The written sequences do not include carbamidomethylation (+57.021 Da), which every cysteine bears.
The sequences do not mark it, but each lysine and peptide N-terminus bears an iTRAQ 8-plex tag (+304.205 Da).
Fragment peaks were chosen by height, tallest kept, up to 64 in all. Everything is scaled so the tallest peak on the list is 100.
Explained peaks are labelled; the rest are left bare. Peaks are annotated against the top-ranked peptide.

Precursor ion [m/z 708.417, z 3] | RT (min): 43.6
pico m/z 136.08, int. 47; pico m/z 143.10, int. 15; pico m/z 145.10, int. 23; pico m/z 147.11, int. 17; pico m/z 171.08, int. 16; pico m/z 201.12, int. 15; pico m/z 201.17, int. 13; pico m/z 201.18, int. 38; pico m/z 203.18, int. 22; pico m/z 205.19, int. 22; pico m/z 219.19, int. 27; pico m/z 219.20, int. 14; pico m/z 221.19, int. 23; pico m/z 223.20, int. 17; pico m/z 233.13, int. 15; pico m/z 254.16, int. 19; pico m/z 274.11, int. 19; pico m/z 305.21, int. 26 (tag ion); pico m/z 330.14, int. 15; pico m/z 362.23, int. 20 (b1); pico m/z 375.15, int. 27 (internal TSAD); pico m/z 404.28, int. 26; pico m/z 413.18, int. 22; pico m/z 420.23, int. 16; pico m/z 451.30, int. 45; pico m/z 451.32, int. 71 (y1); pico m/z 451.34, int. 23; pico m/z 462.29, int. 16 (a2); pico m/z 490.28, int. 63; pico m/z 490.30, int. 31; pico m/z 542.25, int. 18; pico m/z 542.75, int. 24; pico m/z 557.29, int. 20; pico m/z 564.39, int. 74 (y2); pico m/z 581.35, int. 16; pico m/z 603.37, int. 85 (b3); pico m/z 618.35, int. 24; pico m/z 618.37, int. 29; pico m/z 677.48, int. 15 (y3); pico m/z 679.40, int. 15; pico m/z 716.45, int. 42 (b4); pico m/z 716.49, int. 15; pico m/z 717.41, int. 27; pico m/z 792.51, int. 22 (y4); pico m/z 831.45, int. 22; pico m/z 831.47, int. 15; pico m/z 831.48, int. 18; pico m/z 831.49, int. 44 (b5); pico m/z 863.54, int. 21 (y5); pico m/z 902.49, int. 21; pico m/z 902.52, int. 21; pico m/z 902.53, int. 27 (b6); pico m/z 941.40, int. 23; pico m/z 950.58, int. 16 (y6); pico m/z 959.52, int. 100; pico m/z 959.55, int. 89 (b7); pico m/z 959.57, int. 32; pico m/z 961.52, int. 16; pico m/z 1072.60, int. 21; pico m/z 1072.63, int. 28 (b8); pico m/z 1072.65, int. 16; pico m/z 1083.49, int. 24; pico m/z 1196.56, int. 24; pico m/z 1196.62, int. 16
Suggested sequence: GQLIDAGITSADILK
Conf.: near certain
Formula: C80[13C]14H163N23[15N]2O29 | Share of listed intensity explained: 35% | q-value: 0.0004 | Neutral mass: 2122.229 Da

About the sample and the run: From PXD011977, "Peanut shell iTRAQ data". The sample comes from Arachis hypogaea. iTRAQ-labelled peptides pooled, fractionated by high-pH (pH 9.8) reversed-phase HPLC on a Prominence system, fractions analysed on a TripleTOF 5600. Sample details: run type: fraction series; material: shell; extract: high-pH reversed-phase peptide fraction; itraq channels: mixed treatment conditions. For digestion, trypsin was used. Source instrument: TripleTOF 5600.